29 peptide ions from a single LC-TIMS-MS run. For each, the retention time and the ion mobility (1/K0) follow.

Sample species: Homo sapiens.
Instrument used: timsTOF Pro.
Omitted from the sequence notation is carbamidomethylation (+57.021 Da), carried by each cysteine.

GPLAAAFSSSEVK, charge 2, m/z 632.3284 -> 1/K0 0.963, RT 50.1 min
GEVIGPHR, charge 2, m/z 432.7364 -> 1/K0 0.791, RT 13.4 min
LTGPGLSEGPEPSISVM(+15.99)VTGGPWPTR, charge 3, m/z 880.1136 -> 1/K0 1.125, RT 87.9 min
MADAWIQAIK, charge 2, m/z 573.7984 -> 1/K0 0.883, RT 63.0 min
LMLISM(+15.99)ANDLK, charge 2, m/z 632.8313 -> 1/K0 0.975, RT 58.8 min
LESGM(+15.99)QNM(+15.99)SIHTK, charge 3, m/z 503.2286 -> 1/K0 0.795, RT 16.2 min
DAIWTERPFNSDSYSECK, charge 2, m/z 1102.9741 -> 1/K0 1.183, RT 58.1 min
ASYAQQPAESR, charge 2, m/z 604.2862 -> 1/K0 0.925, RT 18.5 min
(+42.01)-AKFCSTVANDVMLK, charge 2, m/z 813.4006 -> 1/K0 1.044, RT 37.6 min
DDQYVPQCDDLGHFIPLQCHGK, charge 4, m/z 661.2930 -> 1/K0 0.895, RT 66.6 min
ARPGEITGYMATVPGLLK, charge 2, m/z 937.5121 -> 1/K0 1.170, RT 70.8 min
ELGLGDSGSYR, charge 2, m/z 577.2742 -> 1/K0 0.891, RT 39.4 min
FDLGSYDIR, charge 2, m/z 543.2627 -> 1/K0 0.886, RT 61.4 min
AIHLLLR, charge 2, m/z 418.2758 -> 1/K0 0.815, RT 39.6 min
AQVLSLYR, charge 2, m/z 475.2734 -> 1/K0 0.840, RT 45.0 min
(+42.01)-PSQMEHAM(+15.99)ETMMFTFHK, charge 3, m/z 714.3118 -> 1/K0 0.960, RT 77.0 min
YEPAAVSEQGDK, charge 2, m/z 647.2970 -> 1/K0 0.940, RT 25.3 min
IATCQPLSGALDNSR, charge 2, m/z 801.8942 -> 1/K0 1.030, RT 46.5 min
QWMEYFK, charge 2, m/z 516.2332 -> 1/K0 0.910, RT 57.9 min
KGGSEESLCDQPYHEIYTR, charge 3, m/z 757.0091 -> 1/K0 0.956, RT 39.3 min
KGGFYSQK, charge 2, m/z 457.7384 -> 1/K0 0.802, RT 0.6 min
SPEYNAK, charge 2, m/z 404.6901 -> 1/K0 0.765, RT 0.4 min
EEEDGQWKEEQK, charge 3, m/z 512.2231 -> 1/K0 0.827, RT 18.8 min
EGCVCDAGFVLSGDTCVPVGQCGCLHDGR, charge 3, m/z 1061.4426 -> 1/K0 1.060, RT 65.8 min
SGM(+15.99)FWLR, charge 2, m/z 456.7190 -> 1/K0 0.805, RT 49.2 min
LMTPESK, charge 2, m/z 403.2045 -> 1/K0 0.758, RT 20.0 min
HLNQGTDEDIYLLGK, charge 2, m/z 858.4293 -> 1/K0 1.102, RT 50.5 min
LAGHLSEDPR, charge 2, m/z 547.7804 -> 1/K0 0.884, RT 21.6 min
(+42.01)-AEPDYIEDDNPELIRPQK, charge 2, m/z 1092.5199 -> 1/K0 1.233, RT 63.5 min